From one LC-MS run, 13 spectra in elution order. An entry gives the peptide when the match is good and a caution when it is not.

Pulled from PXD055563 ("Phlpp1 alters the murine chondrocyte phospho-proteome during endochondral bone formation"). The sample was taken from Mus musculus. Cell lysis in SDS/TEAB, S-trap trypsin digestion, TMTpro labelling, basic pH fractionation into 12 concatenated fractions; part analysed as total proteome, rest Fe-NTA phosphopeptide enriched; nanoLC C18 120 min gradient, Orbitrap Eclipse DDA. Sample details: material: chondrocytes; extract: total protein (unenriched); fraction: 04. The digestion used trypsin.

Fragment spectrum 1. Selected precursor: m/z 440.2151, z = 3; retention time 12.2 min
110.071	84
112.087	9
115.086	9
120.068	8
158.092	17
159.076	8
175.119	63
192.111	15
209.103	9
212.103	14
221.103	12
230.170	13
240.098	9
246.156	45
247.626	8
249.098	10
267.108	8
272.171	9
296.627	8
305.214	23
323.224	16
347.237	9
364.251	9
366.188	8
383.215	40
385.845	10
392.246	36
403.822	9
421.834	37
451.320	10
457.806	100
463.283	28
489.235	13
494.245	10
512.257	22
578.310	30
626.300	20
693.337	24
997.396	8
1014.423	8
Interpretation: (+304.21)-SADDNEHAR, probability 99%
Backbone bonds with an ion: 8 of 8; Peptide ends: one end was not made by the enzyme
Fragment annotation:
110.071	84	imm H
112.087	9	imm R-NH3
115.086	9	?
120.068	8	?
158.092	17	y1-NH3
159.076	8	?
175.119	63	y1
192.111	15	y3 2+
209.103	9	int HA
212.103	14	?
221.103	12	?
230.170	13	?
240.098	9	?
246.156	45	y2
247.626	8	y4-H2O 2+
249.098	10	int EH-H2O
267.108	8	int EH
272.171	9	?
296.627	8	?
305.214	23	whole tag
323.224	16	?
347.237	9	?
364.251	9	a1
366.188	8	y3-NH3
383.215	40	y3
385.845	10	?
392.246	36	b1
403.822	9	?
421.834	37	?
451.320	10	?
457.806	100	?
463.283	28	b2
489.235	13	?
494.245	10	y4-H2O
512.257	22	y4
578.310	30	b3
626.300	20	y5
693.337	24	b4
997.396	8	?
1014.423	8	?

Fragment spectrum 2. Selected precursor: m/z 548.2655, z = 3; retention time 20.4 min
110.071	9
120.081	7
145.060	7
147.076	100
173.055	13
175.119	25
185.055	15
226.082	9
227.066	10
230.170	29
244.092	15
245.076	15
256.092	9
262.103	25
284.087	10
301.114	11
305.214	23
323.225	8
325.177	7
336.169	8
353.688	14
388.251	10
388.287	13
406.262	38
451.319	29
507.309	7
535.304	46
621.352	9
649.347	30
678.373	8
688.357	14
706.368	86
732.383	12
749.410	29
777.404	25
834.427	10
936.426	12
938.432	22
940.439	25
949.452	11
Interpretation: (+304.21)-ETNGYSGMWHR with an M+1 precursor, probability 30% / (+304.21)-TENGYSGMWHR with an M+1 precursor, probability 10%
Two adjacent residues could be the other way round.
Fragment annotation, taking the likeliest candidate:
110.071	9	imm H
120.081	7	?
145.060	7	?
147.076	100	?
173.055	13	?
175.119	25	y1
185.055	15	?
226.082	9	?
227.066	10	?
230.170	29	?
244.092	15	?
245.076	15	?
256.092	9	?
262.103	25	?
284.087	10	?
301.114	11	?
305.214	23	whole tag
323.225	8	?
325.177	7	?
336.169	8	?
353.688	14	?
388.251	10	?
388.287	13	?
406.262	38	a1
451.319	29	?
507.309	7	a2
535.304	46	b2
621.352	9	a3
649.347	30	b3
678.373	8	a4
688.357	14	b4-H2O
706.368	86	b4
732.383	12	?
749.410	29	?
777.404	25	?
834.427	10	?
936.426	12	?
938.432	22	?
940.439	25	?
949.452	11	?

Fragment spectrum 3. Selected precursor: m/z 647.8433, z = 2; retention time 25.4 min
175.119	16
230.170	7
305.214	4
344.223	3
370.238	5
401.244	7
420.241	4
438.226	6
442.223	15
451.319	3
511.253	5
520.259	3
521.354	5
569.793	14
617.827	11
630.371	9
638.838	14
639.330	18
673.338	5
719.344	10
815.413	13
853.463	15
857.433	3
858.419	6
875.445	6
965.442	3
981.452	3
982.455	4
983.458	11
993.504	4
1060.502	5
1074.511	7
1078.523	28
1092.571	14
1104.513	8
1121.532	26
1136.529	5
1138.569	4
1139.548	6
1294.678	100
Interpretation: (+304.21)-DSHGVAQVR plus a sodium ion in place of a proton (+21.982 Da), site not determined, probability 35%
Fragment annotation:
175.119	16	y1
230.170	7	?
305.214	4	whole tag
344.223	3	?
370.238	5	?
401.244	7	?
420.241	4	?
438.226	6	b6-H2O 2+
442.223	15	b1
451.319	3	?
511.253	5	b7 2+
520.259	3	?
521.354	5	?
569.793	14	?
617.827	11	?
630.371	9	?
638.838	14	precursor-H2O 2+
639.330	18	precursor-NH3 2+
673.338	5	?
719.344	10	?
815.413	13	?
853.463	15	y8
857.433	3	?
858.419	6	?
875.445	6	b6-H2O
965.442	3	?
981.452	3	?
982.455	4	?
983.458	11	?
993.504	4	?
1060.502	5	?
1074.511	7	?
1078.523	28	?
1092.571	14	?
1104.513	8	?
1121.532	26	?
1136.529	5	?
1138.569	4	?
1139.548	6	?
1294.678	100	precursor

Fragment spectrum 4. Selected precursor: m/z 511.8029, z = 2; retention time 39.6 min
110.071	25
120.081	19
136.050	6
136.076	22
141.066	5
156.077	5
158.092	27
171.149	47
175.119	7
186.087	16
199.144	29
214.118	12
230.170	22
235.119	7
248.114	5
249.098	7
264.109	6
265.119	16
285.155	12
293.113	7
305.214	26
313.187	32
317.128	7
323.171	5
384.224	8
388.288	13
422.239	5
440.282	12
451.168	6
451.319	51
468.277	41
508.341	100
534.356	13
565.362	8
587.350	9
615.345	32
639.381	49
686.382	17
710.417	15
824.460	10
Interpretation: VVNAMGK(+304.21), probability 98%
Backbone bonds with an ion: 5 of 6
Fragment annotation:
110.071	25	?
120.081	19	?
136.050	6	?
136.076	22	?
141.066	5	?
156.077	5	?
158.092	27	int NA-CO
171.149	47	a2
175.119	7	?
186.087	16	int NA
199.144	29	b2
214.118	12	int VN
230.170	22	?
235.119	7	?
248.114	5	?
249.098	7	?
264.109	6	?
265.119	16	?
285.155	12	int VNA
293.113	7	?
305.214	26	whole tag
313.187	32	b3
317.128	7	int NAM
323.171	5	?
384.224	8	b4
388.288	13	?
422.239	5	?
440.282	12	?
451.168	6	?
451.319	51	y1
468.277	41	?
508.341	100	y2
534.356	13	?
565.362	8	?
587.350	9	?
615.345	32	?
639.381	49	y3
686.382	17	?
710.417	15	y4
824.460	10	y5

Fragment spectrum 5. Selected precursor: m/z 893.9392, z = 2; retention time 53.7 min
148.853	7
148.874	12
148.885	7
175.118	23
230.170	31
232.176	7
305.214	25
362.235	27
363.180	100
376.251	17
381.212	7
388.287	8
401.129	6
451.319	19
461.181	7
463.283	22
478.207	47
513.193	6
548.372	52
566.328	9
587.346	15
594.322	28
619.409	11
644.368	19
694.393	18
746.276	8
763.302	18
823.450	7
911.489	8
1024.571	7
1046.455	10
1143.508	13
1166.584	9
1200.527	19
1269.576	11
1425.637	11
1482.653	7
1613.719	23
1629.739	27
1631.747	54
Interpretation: (+304.21)-GPQGPP(+15.99)GLP(+15.99)GDDGMR, probability 75%
Fragment annotation:
148.853	7	?
148.874	12	?
148.885	7	?
175.118	23	y1
230.170	31	?
232.176	7	?
305.214	25	whole tag
362.235	27	b1
363.180	100	y3
376.251	17	?
381.212	7	int PP(+15.99)GL
388.287	8	?
401.129	6	int P(+15.99)GDD
451.319	19	?
461.181	7	y4-NH3
463.283	22	?
478.207	47	y4
513.193	6	?
548.372	52	?
566.328	9	?
587.346	15	b3
594.322	28	?
619.409	11	?
644.368	19	b4
694.393	18	?
746.276	8	y7-NH3
763.302	18	y7
823.450	7	?
911.489	8	b7
1024.571	7	b8
1046.455	10	y10
1143.508	13	y11
1166.584	9	?
1200.527	19	y12
1269.576	11	?
1425.637	11	y14
1482.653	7	?
1613.719	23	?
1629.739	27	?
1631.747	54	?

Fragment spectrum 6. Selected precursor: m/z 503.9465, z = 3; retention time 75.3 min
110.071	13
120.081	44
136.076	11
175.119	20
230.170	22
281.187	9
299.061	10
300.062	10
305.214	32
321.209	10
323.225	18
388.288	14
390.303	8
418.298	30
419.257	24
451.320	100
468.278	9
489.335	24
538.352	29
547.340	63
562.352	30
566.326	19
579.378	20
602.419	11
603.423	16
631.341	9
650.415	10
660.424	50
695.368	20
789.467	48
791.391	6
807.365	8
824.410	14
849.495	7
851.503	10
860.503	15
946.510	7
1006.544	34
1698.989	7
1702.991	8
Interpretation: (+304.21)-NFEEFSK(+304.21) with an M+1 precursor, probability 99%
Backbone bonds with an ion: 6 of 6
Fragment annotation:
110.071	13	?
120.081	44	imm F
136.076	11	?
175.119	20	?
230.170	22	?
281.187	9	?
299.061	10	?
300.062	10	?
305.214	32	whole tag
321.209	10	?
323.225	18	?
388.288	14	?
390.303	8	?
418.298	30	?
419.257	24	b1
451.320	100	y1
468.278	9	?
489.335	24	?
538.352	29	y2
547.340	63	?
562.352	30	?
566.326	19	b2
579.378	20	?
602.419	11	?
603.423	16	?
631.341	9	?
650.415	10	?
660.424	50	?
695.368	20	b3
789.467	48	?
791.391	6	?
807.365	8	?
824.410	14	b4
849.495	7	?
851.503	10	?
860.503	15	?
946.510	7	?
1006.544	34	?
1698.989	7	?
1702.991	8	?

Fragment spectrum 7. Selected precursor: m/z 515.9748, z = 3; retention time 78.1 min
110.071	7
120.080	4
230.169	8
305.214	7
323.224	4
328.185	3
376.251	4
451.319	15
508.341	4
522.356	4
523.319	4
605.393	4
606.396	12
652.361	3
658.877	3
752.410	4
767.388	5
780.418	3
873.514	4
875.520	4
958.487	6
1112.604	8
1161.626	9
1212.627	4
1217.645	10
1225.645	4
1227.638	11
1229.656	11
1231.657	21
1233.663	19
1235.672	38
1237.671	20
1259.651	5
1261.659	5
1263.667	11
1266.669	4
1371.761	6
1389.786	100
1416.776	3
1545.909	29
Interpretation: none found

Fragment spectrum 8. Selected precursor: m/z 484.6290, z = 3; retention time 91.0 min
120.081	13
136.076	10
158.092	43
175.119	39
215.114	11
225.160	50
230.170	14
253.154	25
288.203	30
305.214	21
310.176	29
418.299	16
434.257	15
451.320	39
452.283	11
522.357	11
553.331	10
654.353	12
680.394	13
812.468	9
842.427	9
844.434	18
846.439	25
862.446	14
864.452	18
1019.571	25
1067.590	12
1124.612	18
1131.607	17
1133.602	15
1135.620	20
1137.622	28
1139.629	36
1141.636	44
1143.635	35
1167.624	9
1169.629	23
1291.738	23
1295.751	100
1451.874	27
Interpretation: none found

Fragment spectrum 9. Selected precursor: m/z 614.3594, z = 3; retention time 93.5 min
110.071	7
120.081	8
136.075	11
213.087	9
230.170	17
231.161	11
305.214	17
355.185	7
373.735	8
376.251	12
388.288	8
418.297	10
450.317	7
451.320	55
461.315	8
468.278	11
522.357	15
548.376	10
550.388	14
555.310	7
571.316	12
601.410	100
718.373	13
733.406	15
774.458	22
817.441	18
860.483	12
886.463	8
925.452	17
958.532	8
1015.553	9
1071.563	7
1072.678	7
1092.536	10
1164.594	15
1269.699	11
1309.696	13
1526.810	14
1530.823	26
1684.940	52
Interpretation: (+304.21)-APVPASELLDAK(+304.21) with a sodium ion in place of a proton (+21.982 Da) (unlocalised), probability 40%
Fragment annotation:
110.071	7	?
120.081	8	?
136.075	11	?
213.087	9	?
230.170	17	?
231.161	11	?
305.214	17	whole tag
355.185	7	?
373.735	8	?
376.251	12	b1
388.288	8	?
418.297	10	?
450.317	7	?
451.320	55	y1
461.315	8	?
468.278	11	?
522.357	15	y2
548.376	10	?
550.388	14	?
555.310	7	?
571.316	12	?
601.410	100	?
718.373	13	?
733.406	15	y11 2+
774.458	22	?
817.441	18	?
860.483	12	?
886.463	8	?
925.452	17	?
958.532	8	?
1015.553	9	?
1071.563	7	?
1072.678	7	?
1092.536	10	?
1164.594	15	?
1269.699	11	y9
1309.696	13	?
1526.810	14	?
1530.823	26	?
1684.940	52	?

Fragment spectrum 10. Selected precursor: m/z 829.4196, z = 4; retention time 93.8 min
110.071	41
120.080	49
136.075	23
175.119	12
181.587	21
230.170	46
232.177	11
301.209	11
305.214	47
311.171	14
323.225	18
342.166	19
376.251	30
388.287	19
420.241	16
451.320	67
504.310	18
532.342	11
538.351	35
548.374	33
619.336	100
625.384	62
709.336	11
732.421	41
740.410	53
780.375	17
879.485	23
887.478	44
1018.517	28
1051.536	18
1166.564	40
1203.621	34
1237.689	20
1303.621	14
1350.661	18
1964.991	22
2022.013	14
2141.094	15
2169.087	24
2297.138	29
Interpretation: (+304.21)-AQDLFGDDHNK(+304.21)N(+0.98)GFQMFDSSK(+304.21), probability 98%
Backbone bonds with an ion: 18 of 20
Fragment annotation:
110.071	41	imm H
120.080	49	imm F
136.075	23	?
175.119	12	?
181.587	21	?
230.170	46	?
232.177	11	?
301.209	11	?
305.214	47	whole tag
311.171	14	?
323.225	18	?
342.166	19	?
376.251	30	b1
388.287	19	?
420.241	16	?
451.320	67	y1
504.310	18	b2
532.342	11	?
538.351	35	y2
548.374	33	?
619.336	100	b3
625.384	62	y3
709.336	11	b10 2+
732.421	41	b4
740.410	53	y4
780.375	17	?
879.485	23	b5
887.478	44	y5
1018.517	28	y6
1051.536	18	b7
1166.564	40	b8
1203.621	34	?
1237.689	20	?
1303.621	14	b9
1350.661	18	y9
1964.991	22	b12
2022.013	14	b13
2141.094	15	a14
2169.087	24	b14
2297.138	29	b15

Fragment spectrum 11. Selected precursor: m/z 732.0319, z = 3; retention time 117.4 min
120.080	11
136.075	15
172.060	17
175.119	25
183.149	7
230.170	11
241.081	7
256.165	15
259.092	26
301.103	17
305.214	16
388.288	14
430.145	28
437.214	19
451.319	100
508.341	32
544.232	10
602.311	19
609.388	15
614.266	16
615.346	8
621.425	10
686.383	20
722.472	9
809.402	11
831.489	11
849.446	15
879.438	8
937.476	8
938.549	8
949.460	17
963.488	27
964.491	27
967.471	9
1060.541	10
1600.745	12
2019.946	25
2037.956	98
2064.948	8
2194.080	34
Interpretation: (+304.21)-SLSESELIGELSADFDR, carrying a sodium ion in place of a proton (+21.982 Da) at an undetermined site, probability 35%
Fragment annotation:
120.080	11	imm F
136.075	15	?
172.060	17	?
175.119	25	y1
183.149	7	?
230.170	11	?
241.081	7	?
256.165	15	?
259.092	26	?
301.103	17	?
305.214	16	whole tag
388.288	14	?
430.145	28	?
437.214	19	y3
451.319	100	?
508.341	32	?
544.232	10	?
602.311	19	?
609.388	15	?
614.266	16	?
615.346	8	?
621.425	10	?
686.383	20	?
722.472	9	?
809.402	11	?
831.489	11	?
849.446	15	?
879.438	8	?
937.476	8	b6
938.549	8	?
949.460	17	?
963.488	27	?
964.491	27	?
967.471	9	?
1060.541	10	?
1600.745	12	?
2019.946	25	b16
2037.956	98	?
2064.948	8	?
2194.080	34	precursor

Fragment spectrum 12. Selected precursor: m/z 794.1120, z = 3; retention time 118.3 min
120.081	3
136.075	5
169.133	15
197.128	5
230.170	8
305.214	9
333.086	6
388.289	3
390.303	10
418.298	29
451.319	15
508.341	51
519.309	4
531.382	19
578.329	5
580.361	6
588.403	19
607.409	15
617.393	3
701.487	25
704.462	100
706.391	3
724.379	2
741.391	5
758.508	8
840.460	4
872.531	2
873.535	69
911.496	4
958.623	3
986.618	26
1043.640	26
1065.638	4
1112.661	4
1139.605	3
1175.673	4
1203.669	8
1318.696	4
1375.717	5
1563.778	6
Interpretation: (+304.21)-ILGLGDLGC(+57.02)N(+0.98)GMGIPVGK(+304.21), probability 99%
Backbone bonds with an ion: 16 of 17
Fragment annotation:
120.081	3	?
136.075	5	?
169.133	15	int PV-CO
197.128	5	int PV
230.170	8	?
305.214	9	whole tag
333.086	6	int GC(+57.02)N(+0.98)
388.289	3	?
390.303	10	a1
418.298	29	b1
451.319	15	y1
508.341	51	y2
519.309	4	?
531.382	19	b2
578.329	5	?
580.361	6	?
588.403	19	b3
607.409	15	y3
617.393	3	?
701.487	25	b4
704.462	100	y4
706.391	3	?
724.379	2	?
741.391	5	?
758.508	8	b5
840.460	4	?
872.531	2	?
873.535	69	b6
911.496	4	?
958.623	3	a7
986.618	26	b7
1043.640	26	b8
1065.638	4	?
1112.661	4	?
1139.605	3	?
1175.673	4	a9
1203.669	8	b9
1318.696	4	b10
1375.717	5	b11
1563.778	6	b13

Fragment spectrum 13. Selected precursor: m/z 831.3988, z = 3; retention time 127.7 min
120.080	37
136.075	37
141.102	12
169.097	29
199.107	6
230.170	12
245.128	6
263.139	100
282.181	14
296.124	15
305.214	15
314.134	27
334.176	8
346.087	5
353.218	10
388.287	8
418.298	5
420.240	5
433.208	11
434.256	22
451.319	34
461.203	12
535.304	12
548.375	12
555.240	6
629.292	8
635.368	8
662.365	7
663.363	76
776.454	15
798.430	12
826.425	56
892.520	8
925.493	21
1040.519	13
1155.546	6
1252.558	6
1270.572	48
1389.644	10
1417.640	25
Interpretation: (+304.21)-ETQYVDDDFPTDFPAIAPF, probability 99%
Backbone bonds with an ion: 11 of 18; Peptide ends: one end was not made by the enzyme
Fragment annotation:
120.080	37	imm F
136.075	37	imm Y
141.102	12	int PA-CO
169.097	29	int PA
199.107	6	int PT
230.170	12	?
245.128	6	y2-H2O
263.139	100	y2
282.181	14	int PAI
296.124	15	int PTD-H2O
305.214	15	whole tag
314.134	27	int PTD
334.176	8	y3
346.087	5	int DDD
353.218	10	int PAIA
388.287	8	?
418.298	5	?
420.240	5	?
433.208	11	?
434.256	22	b1
451.319	34	?
461.203	12	int DFPT
535.304	12	b2
548.375	12	?
555.240	6	?
629.292	8	int PTDFPA
635.368	8	a3
662.365	7	?
663.363	76	b3
776.454	15	?
798.430	12	a4
826.425	56	b4
892.520	8	?
925.493	21	b5
1040.519	13	b6
1155.546	6	b7
1252.558	6	b8-H2O
1270.572	48	b8
1389.644	10	a9
1417.640	25	b9